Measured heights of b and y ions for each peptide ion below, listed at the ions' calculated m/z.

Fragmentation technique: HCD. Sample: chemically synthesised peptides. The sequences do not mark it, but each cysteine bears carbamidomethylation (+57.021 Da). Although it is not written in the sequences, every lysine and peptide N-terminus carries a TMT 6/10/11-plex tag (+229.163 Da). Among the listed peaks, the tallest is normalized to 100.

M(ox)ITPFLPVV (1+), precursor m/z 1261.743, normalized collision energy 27
314.207	9	y_3
377.206	7	b_1
427.292	2	y_4
490.290	13	b_2
591.337	50	b_3
671.413	11	y_6
772.460	5	y_7
835.459	26	b_5
885.544	1	y_8
948.543	100	b_6
1045.595	2	b_7
1144.664	12	b_8

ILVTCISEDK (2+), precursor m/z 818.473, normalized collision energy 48
343.254	100	b_1
376.276	40	y_1
456.338	65	b_2
491.303	9	y_2
555.407	21	b_3
620.345	3	y_3
656.454	8	b_4
707.377	7	y_4
816.485	3	b_5
820.461	1	y_5
980.492	2	y_6
1081.540	2	y_7

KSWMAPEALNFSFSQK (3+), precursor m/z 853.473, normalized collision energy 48
294.218	9	b_1++
337.734	44	b_2++
376.276	82	y_1
430.773	100	b_3++
496.294	100	b_4++
504.334	20	y_2
531.812	68	b_5++
580.339	7	b_6++
591.366	38	y_3
644.860	50	b_7++
674.460	32	b_2
680.378	11	b_8++
738.435	14	y_4
825.467	16	y_5
860.539	27	b_3
991.580	22	b_4
1062.617	14	b_5

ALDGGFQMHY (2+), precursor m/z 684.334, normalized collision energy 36
182.081	10	y_1
301.207	11	b_1
319.140	39	y_2
414.291	9	b_2
450.181	5	y_3
529.318	35	b_3
586.340	8	b_4
593.797	2	b_9++
643.361	68	b_5
790.430	58	b_6
839.350	4	y_7
918.488	100	b_7
954.377	2	y_8
1049.529	29	b_8

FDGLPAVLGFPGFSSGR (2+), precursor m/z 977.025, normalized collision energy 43
175.119	17	y_1
232.140	6	y_2
319.172	8	y_3
377.239	24	b_1
406.204	9	y_4
492.266	100	b_2
549.287	98	b_3
553.273	5	y_5
610.294	3	y_6
662.371	56	b_4
707.347	29	y_7
759.424	7	b_5
830.461	28	b_6
854.416	4	y_8
911.437	13	y_9
929.529	12	b_7
1024.521	10	y_10
1042.613	4	b_8
1099.635	5	b_9
1123.589	4	y_11
1194.627	4	y_12
1246.703	2	b_10
1291.679	32	y_13
1461.785	20	y_15
1576.812	2	y_16

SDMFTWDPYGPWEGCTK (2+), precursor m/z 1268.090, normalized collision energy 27
432.229	14	b_2
694.376	14	y_4
710.338	14	b_4
811.386	7	b_5
997.465	14	b_6
1112.492	100	b_7
1163.572	14	y_8
1423.688	57	y_10

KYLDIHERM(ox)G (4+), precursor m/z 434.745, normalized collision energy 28
323.142	12	y_5++
375.749	2	b_2++
379.176	1	y_3
379.684	24	y_6++
410.253	2	b_6+++
432.291	3	b_3++
489.805	100	b_4++
508.218	8	y_4
546.347	8	b_5++
645.277	2	y_5

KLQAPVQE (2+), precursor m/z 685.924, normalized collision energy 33
276.119	17	y_2
375.187	2	y_3
450.308	78	b_4++
472.240	25	y_4
498.834	33	b_5++
543.277	8	y_5
548.368	87	b_6++
587.428	12	b_1
612.397	100	b_7++
700.512	9	b_2
828.571	29	b_3
899.608	46	b_4
1095.729	17	b_6